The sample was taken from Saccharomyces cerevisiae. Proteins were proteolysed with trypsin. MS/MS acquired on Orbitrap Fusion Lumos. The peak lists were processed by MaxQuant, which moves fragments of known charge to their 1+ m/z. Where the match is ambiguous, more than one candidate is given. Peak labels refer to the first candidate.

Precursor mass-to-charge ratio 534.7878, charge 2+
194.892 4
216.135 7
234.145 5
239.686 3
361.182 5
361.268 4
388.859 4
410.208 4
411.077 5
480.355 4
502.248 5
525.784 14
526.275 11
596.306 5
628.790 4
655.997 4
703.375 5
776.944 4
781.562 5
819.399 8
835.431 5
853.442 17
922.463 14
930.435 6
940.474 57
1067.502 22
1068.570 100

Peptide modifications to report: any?
No.

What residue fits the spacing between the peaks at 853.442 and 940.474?
For a gap of 87.032, the match is serine (S), with residue mass 87.032.

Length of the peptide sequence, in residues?
10 residues in total.

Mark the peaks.
216.135	b2
234.145	y2
525.784	parent-H2O++
526.275	parent-NH3++
596.306	y5
703.375	b7-H2O
835.431	b8
853.442	y8
922.463	b9
940.474	y9
1068.570	parent

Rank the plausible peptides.
KSGSLTFNSK
Conf.: confident, 99%